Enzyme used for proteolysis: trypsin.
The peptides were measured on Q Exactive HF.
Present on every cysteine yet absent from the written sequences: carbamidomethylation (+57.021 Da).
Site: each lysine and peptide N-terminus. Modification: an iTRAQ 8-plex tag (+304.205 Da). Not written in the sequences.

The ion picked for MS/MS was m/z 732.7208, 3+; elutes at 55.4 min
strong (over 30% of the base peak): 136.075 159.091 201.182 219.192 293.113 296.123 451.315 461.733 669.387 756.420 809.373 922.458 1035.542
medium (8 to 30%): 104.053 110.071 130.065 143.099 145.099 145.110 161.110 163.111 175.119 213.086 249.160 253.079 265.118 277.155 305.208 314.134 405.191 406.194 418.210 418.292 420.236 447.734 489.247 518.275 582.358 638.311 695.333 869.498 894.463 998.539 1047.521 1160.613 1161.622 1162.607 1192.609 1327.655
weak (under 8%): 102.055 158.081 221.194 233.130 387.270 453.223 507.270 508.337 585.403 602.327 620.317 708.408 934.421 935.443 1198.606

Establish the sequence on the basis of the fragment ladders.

The neutral mass of the precursor (m/z 732.7208, 3+) is 2195.141 Da.

y series read C-terminus first; origin at water plus a proton (19.018):
y1 451.315: +432.297 = K(+304.21)
y2 582.358: +131.043 = M
y3 669.387: +87.029 = S
y4 756.420: +87.033 = S
y5 869.498: +113.078 = L/I
y6 998.539: +129.041 = E
y7 1161.622: +163.083 = Y
Last y ion to whole peptide (MH+): 1034.53 = a gap, left open

b ladder, read from the N-terminal end, beginning with a proton (1.007):
b1 420.236: +419.229 = D with the terminal +304.21
b2 507.270: +87.034 = S
b3 638.311: +131.041 = M
b4 695.333: +57.022 = G
b5 809.373: +114.040 = N
b6 922.458: +113.085 = L/I
b7 1035.542: +113.084 = L/I
b8 1198.606: +163.064 = Y
b9 1327.655: +129.049 = E

DSMGNILYELSSMK matches; calculated mass 2195.143 Da. Caveat: nothing in these steps tells L from I.

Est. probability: 99%
Peak assignments:
102.055 → E immonium
104.053 → M immonium
136.075 → Y immonium
249.160 → int(LY-CO)
265.118 → int(YE-CO)
277.155 → int(LY)
293.113 → int(YE)
406.194 → int(LYE)
420.236 → b1
451.315 → y1
507.270 → b2
582.358 → y2
638.311 → b3
669.387 → y3
695.333 → b4
756.420 → y4
809.373 → b5
869.498 → y5
894.463 → a6
922.458 → b6
998.539 → y6
1035.542 → b7
1161.622 → y7
1198.606 → b8
1327.655 → b9